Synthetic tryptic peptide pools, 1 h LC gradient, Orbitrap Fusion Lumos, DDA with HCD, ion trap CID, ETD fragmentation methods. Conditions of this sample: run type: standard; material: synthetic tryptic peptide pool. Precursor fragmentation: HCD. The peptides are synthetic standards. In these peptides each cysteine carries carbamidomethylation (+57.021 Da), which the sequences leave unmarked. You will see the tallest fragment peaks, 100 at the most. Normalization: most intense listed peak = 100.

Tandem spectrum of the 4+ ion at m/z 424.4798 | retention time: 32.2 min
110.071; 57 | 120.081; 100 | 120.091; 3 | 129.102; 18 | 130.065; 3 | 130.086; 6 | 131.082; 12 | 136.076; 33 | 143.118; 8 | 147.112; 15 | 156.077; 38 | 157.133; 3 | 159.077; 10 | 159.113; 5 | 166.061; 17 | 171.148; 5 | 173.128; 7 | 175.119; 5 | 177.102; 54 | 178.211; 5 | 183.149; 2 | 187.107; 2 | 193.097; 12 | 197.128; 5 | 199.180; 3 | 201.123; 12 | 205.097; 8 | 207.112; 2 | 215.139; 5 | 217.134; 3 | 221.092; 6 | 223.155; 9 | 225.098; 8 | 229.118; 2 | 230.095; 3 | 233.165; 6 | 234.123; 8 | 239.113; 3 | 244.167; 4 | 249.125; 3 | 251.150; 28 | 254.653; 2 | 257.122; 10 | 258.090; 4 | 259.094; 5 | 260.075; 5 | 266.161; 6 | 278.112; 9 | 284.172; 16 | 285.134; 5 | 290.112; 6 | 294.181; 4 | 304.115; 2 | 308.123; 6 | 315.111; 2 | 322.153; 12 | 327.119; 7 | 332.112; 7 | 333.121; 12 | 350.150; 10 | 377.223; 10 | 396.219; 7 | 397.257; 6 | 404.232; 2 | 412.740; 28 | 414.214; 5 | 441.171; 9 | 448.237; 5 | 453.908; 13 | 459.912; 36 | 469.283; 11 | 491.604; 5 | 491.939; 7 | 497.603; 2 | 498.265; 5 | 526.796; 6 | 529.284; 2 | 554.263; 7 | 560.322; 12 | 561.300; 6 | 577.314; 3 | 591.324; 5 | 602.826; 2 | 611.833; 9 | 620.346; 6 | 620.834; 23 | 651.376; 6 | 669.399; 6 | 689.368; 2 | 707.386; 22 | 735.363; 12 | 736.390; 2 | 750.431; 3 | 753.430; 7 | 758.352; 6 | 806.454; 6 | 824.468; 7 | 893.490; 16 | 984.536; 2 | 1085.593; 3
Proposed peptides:
- GFIHSTDLAVRIQTH	0.99
Mods: none; Chemical formula: C75H119N23O22; Precursor mass error: +0.1 ppm; Share of listed intensity explained: 53%; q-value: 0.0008; Observed mass: 1693.890 Da; Peptide ends: one end was not made by the enzyme; Stretches of unproven order: G1-F2, V10-R11
Explained peaks:
120.081: imm. F
110.071: imm. H
177.102: a2
156.077: y1
459.912: y12^3
251.150: int IH
412.740: y7^2
620.834: y11^2
201.123: int DL-28
193.097: y3^2
322.153: b6^2
469.283: y8^2
377.223: y6^2
257.122: y2
223.155: int IH-28
611.833: y11-18^2
441.171: int HSTD
225.098: int HS
205.097: b2
753.430: y6
824.468: y7
526.796: y9^2
806.454: y7-18
758.352: b7
498.265: y4
414.214: y11^3
239.113: y2-18
577.314: y10^2
404.232: y7-17^2
497.603: y13^3
229.118: int DL
304.115: int STD
689.368: y12^2
736.390: y6-17